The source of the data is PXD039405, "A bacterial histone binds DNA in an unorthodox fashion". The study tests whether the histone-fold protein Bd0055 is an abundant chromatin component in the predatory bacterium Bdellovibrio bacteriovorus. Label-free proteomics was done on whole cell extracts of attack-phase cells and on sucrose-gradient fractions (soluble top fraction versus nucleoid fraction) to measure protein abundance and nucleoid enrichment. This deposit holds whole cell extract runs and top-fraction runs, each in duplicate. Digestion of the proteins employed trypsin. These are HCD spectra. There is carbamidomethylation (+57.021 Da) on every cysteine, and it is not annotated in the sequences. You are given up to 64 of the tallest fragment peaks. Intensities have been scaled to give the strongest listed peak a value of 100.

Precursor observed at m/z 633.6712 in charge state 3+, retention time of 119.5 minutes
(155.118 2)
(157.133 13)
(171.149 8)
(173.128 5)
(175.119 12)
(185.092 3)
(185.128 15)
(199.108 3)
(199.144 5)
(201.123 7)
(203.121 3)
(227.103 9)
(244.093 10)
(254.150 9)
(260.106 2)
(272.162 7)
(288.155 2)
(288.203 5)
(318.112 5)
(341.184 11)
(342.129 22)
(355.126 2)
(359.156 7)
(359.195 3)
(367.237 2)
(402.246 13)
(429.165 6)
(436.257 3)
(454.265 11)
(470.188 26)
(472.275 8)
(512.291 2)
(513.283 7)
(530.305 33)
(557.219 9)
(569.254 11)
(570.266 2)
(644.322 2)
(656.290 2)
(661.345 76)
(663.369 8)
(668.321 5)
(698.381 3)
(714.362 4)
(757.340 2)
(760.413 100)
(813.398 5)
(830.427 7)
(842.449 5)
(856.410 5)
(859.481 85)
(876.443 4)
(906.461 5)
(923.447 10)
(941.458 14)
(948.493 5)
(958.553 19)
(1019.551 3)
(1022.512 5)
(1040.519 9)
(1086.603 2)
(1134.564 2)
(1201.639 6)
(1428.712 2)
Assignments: 175.119 is y1+, 288.203 is y2+, 402.246 is y3+, 530.305 is y4+, 661.345 is y5+, 760.413 is y6+, 859.481 is y7+, 958.553 is y8+, 1086.603 is y9+, 1201.639 is y10+, 714.362 is y12++, 185.128 is b2+, 272.162 is b3+, 472.275 is b5+, 813.398 is b8+, 941.458 is b9+, 1040.519 is b10+, 512.291 is y4-H2O+, 513.283 is y4-NH3+, 644.322 is y5-NH3+, 842.449 is y7-NH3+, 254.150 is b3-H2O+, 367.237 is b4-H2O+, 454.265 is b5-H2O+, 923.447 is b9-H2O+, 1022.512 is b10-H2O+, 157.133 is a2+, 171.149 is int(VV-CO), 173.128 is int(SL-CO), 185.092 is int(SP), 199.108 is int(PE-CO), 199.144 is int(VV), 201.123 is int(SL), 227.103 is int(PE), 244.093 is int(DQ), 260.106 is int(MQ), 288.155 is int(SLS), 342.129 is int(PED), 359.195 is int(ASLS), 429.165 is int(SPED), 470.188 is int(PEDQ), 569.254 is int(PEDQV), 668.321 is int(PEDQVV)
Proposed sequence: IASLSPEDQVVVMQNLR
Assignment confidence: high, 99%
Also possible: nothing close
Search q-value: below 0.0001 | Measured neutral mass: 1897.992 Da | Residues the ladder does not order: I1-A2, L4-S5, P6-E7